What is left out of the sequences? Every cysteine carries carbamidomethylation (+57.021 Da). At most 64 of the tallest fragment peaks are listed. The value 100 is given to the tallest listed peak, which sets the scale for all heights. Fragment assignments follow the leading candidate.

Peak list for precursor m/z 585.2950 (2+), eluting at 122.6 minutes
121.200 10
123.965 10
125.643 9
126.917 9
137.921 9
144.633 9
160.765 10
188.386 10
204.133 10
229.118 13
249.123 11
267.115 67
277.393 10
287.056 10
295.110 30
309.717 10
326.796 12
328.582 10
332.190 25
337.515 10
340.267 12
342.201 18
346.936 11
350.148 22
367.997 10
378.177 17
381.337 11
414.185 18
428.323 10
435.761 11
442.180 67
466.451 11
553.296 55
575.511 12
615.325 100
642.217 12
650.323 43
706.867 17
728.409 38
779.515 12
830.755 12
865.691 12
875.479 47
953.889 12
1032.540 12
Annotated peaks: 615.325: y5 | 267.115: a2 | 442.180: b3 | 553.296: prec-CH4SO²⁺ | 875.479: y7 | 728.409: y6 | 295.110: b2 | 332.190: y3 | 414.185: a3 | 204.133: y2
Proposed peptides:
1. M[Oxidation]FFLPWQGK - 99%
Modified residues: oxidation on M1
Formula: C58H80N12O12S
Calculated monoisotopic mass: 1168.5739 Da
Matched intensity: 51%
Backbone bonds with an ion: 5 of 8
Source protein: Glycerol-3-phosphate dehydrogenase, mitochondrial (GUT2, P32191)
Organism: Saccharomyces cerevisiae
Neutral mass: 1168.575 Da
Cleavage: one end was not made by the enzyme
Stretches of unproven order: M1-F2, P5-W6, G8-K9

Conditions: The specimen is from Saccharomyces cerevisiae. Sample conditions: material: mitochondria (mitoplasts); genotype: wild type; extract: anti-succinyllysine enrichment. Protease: trypsin. Instrument used: LTQ Orbitrap Elite. Fragmentation used: HCD.